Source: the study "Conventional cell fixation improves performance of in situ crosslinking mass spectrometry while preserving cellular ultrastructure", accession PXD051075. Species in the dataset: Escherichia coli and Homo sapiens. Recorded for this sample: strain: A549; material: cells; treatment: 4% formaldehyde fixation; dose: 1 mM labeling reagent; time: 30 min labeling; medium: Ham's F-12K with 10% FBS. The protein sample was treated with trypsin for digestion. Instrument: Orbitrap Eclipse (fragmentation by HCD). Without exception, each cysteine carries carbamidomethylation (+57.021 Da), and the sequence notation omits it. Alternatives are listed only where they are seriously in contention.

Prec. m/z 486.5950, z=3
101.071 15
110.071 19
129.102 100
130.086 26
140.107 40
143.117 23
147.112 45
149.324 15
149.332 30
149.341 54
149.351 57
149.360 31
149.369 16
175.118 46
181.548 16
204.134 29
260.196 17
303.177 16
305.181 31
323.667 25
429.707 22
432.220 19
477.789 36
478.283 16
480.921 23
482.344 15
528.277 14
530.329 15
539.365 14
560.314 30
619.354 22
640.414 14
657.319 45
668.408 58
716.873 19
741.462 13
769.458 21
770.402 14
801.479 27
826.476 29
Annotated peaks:
- y1, 175.118
- b5, 657.319
- y4, 560.314
- parent-NH3³⁺, 480.921
- y3, 432.220
- y2, 303.177
- Q immonium, 101.071
- b4, 528.277
- b6, 770.402
Best candidate: ERELELQKEQR
Est. probability: 99%
Modified residues: none
Chemical formula: C60H104N20O22
Calculated mass: 1456.7634 Da
Precursor mass error: -0.2 ppm
Explained intensity: 20%
Backbone bonds with an ion: 7 of 10
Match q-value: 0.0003
Protein: Spectrin alpha chain, non-erythrocytic 1 (SPTAN1, Q13813)
Position in protein: 2188-2198
Probable co-eluting peptide: RVLLGETGK, charge 2, m/z 486.80; its peaks: y1 147.112, y2 204.134, y3 305.181, b4 482.344, b5 539.365, b6 668.408, b7 769.458, b8 826.476